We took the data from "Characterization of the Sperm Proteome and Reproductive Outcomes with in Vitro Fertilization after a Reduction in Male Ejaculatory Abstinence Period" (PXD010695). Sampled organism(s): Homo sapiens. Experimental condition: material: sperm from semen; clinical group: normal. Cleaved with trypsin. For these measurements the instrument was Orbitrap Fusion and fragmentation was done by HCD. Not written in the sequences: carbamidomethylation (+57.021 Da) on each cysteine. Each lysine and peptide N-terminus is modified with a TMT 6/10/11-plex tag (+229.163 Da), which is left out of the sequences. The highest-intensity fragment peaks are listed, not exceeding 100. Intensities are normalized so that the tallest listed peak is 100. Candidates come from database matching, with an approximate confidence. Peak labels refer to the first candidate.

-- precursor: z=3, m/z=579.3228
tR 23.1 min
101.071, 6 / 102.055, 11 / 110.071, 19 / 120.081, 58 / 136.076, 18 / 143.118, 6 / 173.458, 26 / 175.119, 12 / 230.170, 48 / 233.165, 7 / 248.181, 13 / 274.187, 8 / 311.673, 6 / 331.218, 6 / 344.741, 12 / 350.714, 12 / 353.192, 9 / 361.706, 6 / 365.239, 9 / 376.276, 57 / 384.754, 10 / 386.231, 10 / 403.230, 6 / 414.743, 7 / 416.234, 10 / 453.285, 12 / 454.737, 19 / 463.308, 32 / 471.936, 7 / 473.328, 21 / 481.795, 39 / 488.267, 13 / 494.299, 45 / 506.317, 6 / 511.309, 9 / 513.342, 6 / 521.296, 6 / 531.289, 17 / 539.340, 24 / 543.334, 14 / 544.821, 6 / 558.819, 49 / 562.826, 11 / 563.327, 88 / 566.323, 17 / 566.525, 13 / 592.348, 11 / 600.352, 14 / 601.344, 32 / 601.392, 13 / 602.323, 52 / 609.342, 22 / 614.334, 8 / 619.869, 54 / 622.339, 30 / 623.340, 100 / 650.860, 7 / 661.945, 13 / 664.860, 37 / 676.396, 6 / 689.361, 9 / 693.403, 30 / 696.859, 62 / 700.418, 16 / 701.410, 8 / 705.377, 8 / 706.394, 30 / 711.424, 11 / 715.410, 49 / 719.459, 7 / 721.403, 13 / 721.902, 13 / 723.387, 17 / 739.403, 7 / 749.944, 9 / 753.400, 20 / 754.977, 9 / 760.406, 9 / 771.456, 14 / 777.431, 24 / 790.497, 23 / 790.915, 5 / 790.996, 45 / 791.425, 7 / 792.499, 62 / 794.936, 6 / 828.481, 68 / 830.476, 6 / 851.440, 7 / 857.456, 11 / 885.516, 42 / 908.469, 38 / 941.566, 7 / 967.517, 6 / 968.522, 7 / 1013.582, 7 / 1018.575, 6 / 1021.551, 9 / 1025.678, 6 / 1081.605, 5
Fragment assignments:
m/z 101.071: Imm-Q
m/z 102.055: Imm-E
m/z 136.076: Imm-Y
m/z 175.119: y1+
m/z 230.170: whole tag
m/z 274.187: y2+
m/z 331.218: b1+
m/z 403.230: y3+
m/z 531.289: y4+
m/z 602.323: y5+
m/z 622.339: b3+
m/z 705.377: b4-H2O+
m/z 715.410: y6+
m/z 723.387: b4+
m/z 851.440: b5+
m/z 885.516: y8+
m/z 908.469: b6+
m/z 1013.582: y9+
m/z 1021.551: b7+
Leading candidate: TYQTQGLLAQEVR
Estimated confidence: firm, 99%
Modifications: only the fixed ones | Calculated monoisotopic mass: 1734.9467 Da | Mass error: -0.1 ppm | Intensity explained: 20% | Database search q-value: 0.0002 | Species: Homo sapiens